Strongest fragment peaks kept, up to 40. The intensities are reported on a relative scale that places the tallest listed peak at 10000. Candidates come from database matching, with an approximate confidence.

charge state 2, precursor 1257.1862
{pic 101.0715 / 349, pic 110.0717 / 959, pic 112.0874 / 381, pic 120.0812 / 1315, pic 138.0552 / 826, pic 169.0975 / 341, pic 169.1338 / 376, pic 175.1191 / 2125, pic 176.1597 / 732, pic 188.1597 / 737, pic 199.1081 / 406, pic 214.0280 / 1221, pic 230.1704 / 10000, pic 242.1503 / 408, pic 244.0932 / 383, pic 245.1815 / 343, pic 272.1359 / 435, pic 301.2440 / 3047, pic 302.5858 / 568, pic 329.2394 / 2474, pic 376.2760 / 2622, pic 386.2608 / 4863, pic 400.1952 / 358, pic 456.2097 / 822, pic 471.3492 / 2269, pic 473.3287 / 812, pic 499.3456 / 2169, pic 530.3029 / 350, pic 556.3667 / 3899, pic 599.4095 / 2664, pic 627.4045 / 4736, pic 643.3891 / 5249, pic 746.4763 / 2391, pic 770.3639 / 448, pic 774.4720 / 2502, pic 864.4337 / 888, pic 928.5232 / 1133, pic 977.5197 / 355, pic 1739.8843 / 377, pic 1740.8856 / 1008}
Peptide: [+229.1629]-VGIGAFPTEQINEIGDLLQNR
Estimated confidence: 0.99
Chemical formula: C108[13C]4H182N29[15N]O35 | Calculated monoisotopic mass: 2512.3488 Da | Mass error: +3.6 ppm | From protein: Adenylosuccinate synthetase isozyme 1 (Adss1, P28650) | Neutral mass: 2512.358 Da
Peaks accounted for:
whole tag	230.1704
y5	643.3891
b2	386.2608
b5	627.4045
b4	556.3667
a1	301.2440
a5	599.4095
b6	774.4720
b1	329.2394
a6	746.4763
a3	471.3492
b3	499.3456
y1	175.1191
imm(F)	120.0812
y8	928.5232
internal PTEQ	456.2097
y2-NH3	272.1359
internal QI	242.1503
internal PT	199.1081
internal NE	244.0932
imm(R-NH3)	112.0874
y15	1739.8843
y3-NH3	400.1952
y4	530.3029
imm(Q)	101.0715

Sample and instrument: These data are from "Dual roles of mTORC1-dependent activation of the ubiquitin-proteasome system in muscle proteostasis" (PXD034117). Source species: Mus musculus. Conditions of this sample: material: skeletal muscle. Digestion enzyme: trypsin. Run on Q Exactive HF.